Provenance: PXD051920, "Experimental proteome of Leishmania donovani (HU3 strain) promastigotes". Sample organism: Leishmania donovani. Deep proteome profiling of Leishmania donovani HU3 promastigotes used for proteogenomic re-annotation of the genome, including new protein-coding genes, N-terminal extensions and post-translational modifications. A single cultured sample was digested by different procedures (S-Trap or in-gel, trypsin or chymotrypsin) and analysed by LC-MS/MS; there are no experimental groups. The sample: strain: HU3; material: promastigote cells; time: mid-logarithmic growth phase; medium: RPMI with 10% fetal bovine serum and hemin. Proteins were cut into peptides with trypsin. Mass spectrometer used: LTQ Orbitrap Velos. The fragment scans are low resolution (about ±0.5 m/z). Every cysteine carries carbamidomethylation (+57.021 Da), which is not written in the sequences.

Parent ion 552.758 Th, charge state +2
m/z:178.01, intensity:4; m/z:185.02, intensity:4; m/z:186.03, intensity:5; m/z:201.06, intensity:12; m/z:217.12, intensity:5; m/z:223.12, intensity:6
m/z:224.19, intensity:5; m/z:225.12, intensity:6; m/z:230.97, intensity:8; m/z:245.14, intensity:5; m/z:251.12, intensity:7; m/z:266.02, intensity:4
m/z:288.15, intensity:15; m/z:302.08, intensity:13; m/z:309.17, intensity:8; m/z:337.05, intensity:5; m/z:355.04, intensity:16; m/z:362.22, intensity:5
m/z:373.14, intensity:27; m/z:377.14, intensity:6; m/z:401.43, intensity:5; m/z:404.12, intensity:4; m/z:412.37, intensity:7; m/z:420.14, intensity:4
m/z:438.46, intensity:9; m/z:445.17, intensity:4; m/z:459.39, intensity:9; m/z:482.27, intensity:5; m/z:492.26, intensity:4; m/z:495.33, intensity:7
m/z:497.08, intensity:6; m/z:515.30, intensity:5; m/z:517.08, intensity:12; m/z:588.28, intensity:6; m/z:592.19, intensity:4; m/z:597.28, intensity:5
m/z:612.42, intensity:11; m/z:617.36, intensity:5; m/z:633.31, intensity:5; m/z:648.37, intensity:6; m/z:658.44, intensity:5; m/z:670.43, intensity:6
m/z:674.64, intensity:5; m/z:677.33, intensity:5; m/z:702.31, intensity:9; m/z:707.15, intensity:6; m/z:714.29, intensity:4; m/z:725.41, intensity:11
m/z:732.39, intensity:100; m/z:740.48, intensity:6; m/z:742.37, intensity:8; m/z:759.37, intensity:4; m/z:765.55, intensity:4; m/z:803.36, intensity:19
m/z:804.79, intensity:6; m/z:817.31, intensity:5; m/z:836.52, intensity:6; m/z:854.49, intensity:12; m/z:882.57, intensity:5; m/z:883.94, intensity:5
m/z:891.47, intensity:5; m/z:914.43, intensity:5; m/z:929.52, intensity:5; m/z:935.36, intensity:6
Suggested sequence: DGEAPTMDLR
Confidence: 99%
Molecular formula: C44H73N13O18S; Monoisotopic mass: 1103.4917 Da; Matched intensity: 42%; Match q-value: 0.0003; Precursor neutral mass: 1103.501 Da
Fragment matches: 288.15 y2 | 302.08 b3 | 309.17 y5-H2O 2+ | 355.04 b4-H2O | 373.14 b4 | 617.36 y5-H2O | 702.31 b7 | 714.29 y6-H2O | 732.39 y6 | 803.36 y7 | 817.31 b8 | 914.43 y8-H2O